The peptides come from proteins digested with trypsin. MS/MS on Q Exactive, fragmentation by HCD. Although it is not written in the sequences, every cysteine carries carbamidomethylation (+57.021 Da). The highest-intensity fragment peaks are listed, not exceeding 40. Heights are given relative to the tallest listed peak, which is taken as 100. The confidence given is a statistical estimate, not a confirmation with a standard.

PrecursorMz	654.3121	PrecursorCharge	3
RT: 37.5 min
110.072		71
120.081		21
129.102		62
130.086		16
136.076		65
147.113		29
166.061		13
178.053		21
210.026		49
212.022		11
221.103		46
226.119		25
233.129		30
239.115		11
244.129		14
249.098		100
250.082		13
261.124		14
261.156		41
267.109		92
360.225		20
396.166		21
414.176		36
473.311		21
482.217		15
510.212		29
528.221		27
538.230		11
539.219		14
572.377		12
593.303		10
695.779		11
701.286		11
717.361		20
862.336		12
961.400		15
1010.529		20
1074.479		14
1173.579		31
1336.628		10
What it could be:
  EHFNPYYDEGHVIVNK	almost certain, 99%
Calculated mass: 1959.9115 Da
Error: +1.5 ppm
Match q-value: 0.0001
Measured neutral mass: 1959.914 Da
Fragment matches:
- y1, 147.113
- y2, 261.156
- y3, 360.225
- y4, 473.311
- y5, 572.377
- y9, 1010.529
- y10, 1173.579
- y12(2+), 717.361
- b2, 267.109
- b3, 414.176
- b4, 528.221
- y1-H2O, 129.102
- y1-NH3, 130.086
- y2-NH3, 244.129
- b2-H2O, 249.098
- b3-H2O, 396.166
- b4-H2O, 510.212
- a2, 239.115
- internal-PY-CO, 233.129
- internal-PY, 261.124
- internal-NPYY, 538.230
- immonium H, 110.072
- immonium F, 120.081
- immonium Y, 136.076